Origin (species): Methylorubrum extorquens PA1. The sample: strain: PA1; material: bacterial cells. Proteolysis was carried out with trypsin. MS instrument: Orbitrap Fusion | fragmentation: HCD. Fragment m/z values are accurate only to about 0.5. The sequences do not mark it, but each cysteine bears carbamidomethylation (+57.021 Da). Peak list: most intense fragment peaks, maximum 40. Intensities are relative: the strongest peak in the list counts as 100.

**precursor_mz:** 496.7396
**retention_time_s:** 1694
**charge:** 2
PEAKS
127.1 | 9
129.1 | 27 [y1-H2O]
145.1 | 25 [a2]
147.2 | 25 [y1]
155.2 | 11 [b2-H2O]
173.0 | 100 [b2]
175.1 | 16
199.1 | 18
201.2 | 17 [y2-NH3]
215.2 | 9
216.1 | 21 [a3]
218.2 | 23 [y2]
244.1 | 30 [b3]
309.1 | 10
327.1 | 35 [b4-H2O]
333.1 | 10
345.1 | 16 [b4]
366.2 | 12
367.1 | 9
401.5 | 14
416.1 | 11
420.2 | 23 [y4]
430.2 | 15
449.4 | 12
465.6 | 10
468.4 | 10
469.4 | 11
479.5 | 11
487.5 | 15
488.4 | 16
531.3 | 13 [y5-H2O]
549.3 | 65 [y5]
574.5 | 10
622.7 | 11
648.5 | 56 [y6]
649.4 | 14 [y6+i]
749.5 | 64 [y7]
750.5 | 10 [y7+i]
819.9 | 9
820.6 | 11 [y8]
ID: DGATVEAMAK
Reliability: 99%
Close rivals: none close
Chemical formula: C40H69N11O16S; Calculated monoisotopic mass: 991.4644 Da; Error: +0.2 ppm; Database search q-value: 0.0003; Precursor neutral mass: 991.465 Da; Stretches of unproven order: D1-G2, A7-M8